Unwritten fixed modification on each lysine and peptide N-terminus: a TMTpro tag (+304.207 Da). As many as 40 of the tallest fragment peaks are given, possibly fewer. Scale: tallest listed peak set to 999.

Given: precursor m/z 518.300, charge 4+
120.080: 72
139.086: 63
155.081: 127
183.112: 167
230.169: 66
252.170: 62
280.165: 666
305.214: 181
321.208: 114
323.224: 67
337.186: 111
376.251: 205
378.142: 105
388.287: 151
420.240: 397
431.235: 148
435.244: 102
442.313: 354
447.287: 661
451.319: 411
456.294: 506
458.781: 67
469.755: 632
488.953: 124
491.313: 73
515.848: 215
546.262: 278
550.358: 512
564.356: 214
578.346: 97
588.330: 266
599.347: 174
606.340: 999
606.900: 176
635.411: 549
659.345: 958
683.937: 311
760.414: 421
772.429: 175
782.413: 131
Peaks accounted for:
ion	m/z
y1	451.319
y2++	442.313
y3++	515.848
y4++	599.347
y7+++	488.953
b1	420.240
b3	606.340
b5	760.414
y4-H3PO4++	550.358
y5-H3PO4++	606.900
y6-H3PO4++	635.411
y7-H3PO4++	683.937
b3-H2O	588.330
a2	491.313
a3	578.346
internal-PG	155.081
imm. F	120.080
tag ion	305.214
ID: DVSPGIS[Phospho]FKK, 0.99
Calculated monoisotopic mass: 2069.1744 Da
Explained intensity: 49%
Stretches of unproven order: V2-S3, P4-G5

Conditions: Proteins were digested with trypsin. Fragmentation = HCD.